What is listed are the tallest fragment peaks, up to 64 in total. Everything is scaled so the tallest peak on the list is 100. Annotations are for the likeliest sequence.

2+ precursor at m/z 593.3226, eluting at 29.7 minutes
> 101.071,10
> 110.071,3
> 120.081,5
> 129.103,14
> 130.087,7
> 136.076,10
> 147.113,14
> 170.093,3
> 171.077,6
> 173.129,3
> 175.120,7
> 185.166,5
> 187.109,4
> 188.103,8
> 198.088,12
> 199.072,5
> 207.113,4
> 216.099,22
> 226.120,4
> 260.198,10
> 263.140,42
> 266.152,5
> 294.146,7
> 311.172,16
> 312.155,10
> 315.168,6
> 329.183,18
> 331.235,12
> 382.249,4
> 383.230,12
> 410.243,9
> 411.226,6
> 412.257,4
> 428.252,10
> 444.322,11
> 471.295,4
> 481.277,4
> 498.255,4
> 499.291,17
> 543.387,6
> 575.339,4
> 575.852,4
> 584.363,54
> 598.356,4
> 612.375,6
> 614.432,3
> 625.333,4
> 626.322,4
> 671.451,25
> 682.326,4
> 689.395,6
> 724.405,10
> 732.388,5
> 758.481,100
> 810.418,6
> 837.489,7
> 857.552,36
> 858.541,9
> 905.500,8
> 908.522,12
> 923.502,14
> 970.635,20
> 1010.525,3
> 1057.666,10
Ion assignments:
- 263.14: y2
- 923.50: b8
- 136.08: imm Y
- 905.50: b8-H2O
- 810.42: b7
- 120.08: imm F
- 682.33: b6
- 207.11: a2
Leading candidate: YAGKDFKIPF
Match confidence: very likely
Modifications: none
Monoisotopic mass: 1184.6230 Da
Precursor error: +6.4 ppm
Backbone bonds with an ion: 3 of 9
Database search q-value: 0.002
Species: Methanococcus maripaludis
Apparently also in the isolation window: QSLVSGAVLAIK (2+, m/z 593.37): y1 147.11, b2 216.10, y2 260.20, b3 329.18, y3 331.24, b4 428.25, y4 444.32, y5 543.39, y8 758.48, y10 970.64, y11 1057.67

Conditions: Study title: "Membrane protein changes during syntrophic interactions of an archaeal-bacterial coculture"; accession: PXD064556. The study's record names Nitratidesulfovibrio vulgaris str. Hildenborough and Methanococcus maripaludis S2. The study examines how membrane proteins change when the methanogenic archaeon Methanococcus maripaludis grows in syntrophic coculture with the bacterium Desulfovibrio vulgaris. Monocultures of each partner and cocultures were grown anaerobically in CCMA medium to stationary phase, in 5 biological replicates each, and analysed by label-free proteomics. Conditions of this sample: material: whole cells; medium: CCMA medium, anaerobic, 37 °C; time: stationary phase. The proteins had been digested by trypsin. Instrument: Orbitrap Exploris 480; fragmentation: HCD.